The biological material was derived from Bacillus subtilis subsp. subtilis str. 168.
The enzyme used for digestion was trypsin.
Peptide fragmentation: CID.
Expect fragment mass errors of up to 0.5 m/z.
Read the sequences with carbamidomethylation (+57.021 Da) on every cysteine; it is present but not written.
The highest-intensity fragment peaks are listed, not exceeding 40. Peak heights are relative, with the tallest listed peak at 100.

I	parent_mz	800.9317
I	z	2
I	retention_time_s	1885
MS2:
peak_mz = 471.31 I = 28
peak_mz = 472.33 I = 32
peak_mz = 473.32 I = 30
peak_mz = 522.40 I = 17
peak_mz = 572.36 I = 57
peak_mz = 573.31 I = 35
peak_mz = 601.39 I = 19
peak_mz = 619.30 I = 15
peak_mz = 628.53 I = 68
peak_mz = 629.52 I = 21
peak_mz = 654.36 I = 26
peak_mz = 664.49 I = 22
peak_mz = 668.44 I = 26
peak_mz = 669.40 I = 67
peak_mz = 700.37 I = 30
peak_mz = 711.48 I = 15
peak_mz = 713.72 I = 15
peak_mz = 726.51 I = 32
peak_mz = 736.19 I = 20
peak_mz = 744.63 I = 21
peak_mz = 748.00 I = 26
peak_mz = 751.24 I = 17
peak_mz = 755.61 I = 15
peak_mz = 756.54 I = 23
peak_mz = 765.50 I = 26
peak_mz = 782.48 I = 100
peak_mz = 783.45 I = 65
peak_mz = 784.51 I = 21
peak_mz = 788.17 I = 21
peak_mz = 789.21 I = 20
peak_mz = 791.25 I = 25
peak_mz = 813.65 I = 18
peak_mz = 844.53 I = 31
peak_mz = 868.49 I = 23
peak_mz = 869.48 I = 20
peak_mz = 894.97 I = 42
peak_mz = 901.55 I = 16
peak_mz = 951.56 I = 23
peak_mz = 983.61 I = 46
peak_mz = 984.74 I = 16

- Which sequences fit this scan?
  ICACLGLLKPEQAK (prob. 0.99)

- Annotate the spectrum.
  572.36 [y5], 983.61 [y9], 700.37 [y6], 664.49 [y12²⁺], 744.63 [y13²⁺], 813.65 [y7], 901.55 [b8], 984.74 [y9 M+1]